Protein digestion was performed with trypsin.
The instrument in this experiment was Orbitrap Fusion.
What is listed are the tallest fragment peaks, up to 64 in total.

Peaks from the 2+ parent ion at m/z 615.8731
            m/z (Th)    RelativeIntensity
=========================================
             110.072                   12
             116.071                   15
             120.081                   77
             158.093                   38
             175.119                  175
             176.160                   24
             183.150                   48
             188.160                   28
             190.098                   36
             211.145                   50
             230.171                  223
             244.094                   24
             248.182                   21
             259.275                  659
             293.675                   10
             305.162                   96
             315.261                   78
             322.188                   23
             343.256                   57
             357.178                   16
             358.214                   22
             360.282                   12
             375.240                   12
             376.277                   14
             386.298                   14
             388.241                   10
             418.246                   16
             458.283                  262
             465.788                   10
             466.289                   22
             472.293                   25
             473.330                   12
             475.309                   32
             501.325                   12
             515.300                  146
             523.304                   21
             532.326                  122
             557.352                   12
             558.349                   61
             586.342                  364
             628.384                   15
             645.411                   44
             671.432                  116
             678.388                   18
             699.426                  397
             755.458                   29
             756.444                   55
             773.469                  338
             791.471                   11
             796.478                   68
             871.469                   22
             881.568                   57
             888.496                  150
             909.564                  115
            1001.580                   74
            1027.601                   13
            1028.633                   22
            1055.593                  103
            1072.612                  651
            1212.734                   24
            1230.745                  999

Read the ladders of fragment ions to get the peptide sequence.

Neutral precursor mass: 1229.732 Da, from m/z 615.8731 at charge 2+.

Reading from the C-terminal end, the y series starts at water plus a proton (19.018):
y1 175.119: +156.101 = R
y2 322.188: +147.069 = F
y4 532.326: +210.138 = a gap that may be L/I + P (this step gives no order)
y5 645.411: +113.085 = L/I
y6 773.469: +128.058 = Q
y7 888.496: +115.027 = D
Remainder from the last y ion to MH+: 342.24 = L/I with the terminal +229.16

b ions, from the N-terminus, starting at a proton (1.007):
b1 343.256: +342.249 = L/I with the terminal +229.16
b2 458.283: +115.027 = D
b3 586.342: +128.059 = Q
b4 699.426: +113.084 = L/I
b5 796.478: +97.052 = P
b6 909.564: +113.086 = L/I
Between the last b ion and the whole peptide (MH+ - H2O): 303.16 = a gap that may be F + R (this step gives no order)

(tmt)-IDQLPLFR matches; calculated mass 1229.733 Da. Note that the steps do not separate L from I.

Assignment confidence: 99%
Assigned peaks: 175.119 y1, 322.188 y2, 532.326 y4, 645.411 y5, 773.469 y6, 888.496 y7, 343.256 b1, 458.283 b2, 586.342 b3, 699.426 b4, 796.478 b5, 909.564 b6, 158.093 y1-NH3, 305.162 y2-NH3, 418.246 y3-NH3, 515.300 y4-NH3, 628.384 y5-NH3, 756.444 y6-NH3, 871.469 y7-NH3, 315.261 a1, 558.349 a3, 671.432 a4, 881.568 a6, 1230.745 precursor, 183.150 int. LP-CO, 211.145 int. LP, 244.094 int. DQ, 357.178 int. DQL, 358.214 int. PLF, 120.081 imm F, 230.171 cleaved tag